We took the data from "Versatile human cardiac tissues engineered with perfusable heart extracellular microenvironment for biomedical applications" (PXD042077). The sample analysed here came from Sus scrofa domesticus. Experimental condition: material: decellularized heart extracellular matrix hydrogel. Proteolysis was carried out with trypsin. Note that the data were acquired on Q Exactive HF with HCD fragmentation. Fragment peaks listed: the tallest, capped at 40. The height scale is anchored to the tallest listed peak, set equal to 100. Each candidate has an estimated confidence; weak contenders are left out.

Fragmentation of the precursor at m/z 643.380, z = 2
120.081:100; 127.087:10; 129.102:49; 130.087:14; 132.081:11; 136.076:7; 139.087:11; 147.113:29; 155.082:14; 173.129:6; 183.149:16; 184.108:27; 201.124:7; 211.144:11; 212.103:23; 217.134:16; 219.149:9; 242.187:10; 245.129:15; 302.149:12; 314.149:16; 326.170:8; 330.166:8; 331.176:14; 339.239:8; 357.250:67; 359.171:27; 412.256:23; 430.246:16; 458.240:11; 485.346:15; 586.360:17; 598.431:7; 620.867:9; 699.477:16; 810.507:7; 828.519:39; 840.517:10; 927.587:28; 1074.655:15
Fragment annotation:
y1 +K 147.113
y3 +PI 357.250
y4 +K 485.346
y5 +L 598.431
y6 +T 699.477
y7 +E 828.519
y8 +V 927.587
y9 +F 1074.655
y10²⁺ +P 586.360
b2 +[Carbamidomethyl]-GP 212.103
b3 +F 359.171
b4 +V 458.240
y1-H2O 129.102
y1-NH3 130.087
y2-H2O 242.187
y3-H2O 339.239
y7-H2O 810.507
a2 184.108
a3 331.176
a4 430.246
int(PI-CO) 183.149
int(PI) 211.144
int(PF-CO) 217.134
int(PF) 245.129
int(VET) 330.166
imm. F 120.081
Best candidate: [Carbamidomethyl]-GPFVETLKPIK - 85%
Modified residues: carbamidomethylation on the N-terminus; Molecular formula: C61H100N14O16; Intensity explained: 80%; Bonds covered: 9 of 10; Observed mass: 1284.745 Da; Residues whose order the peaks leave open: P9-I10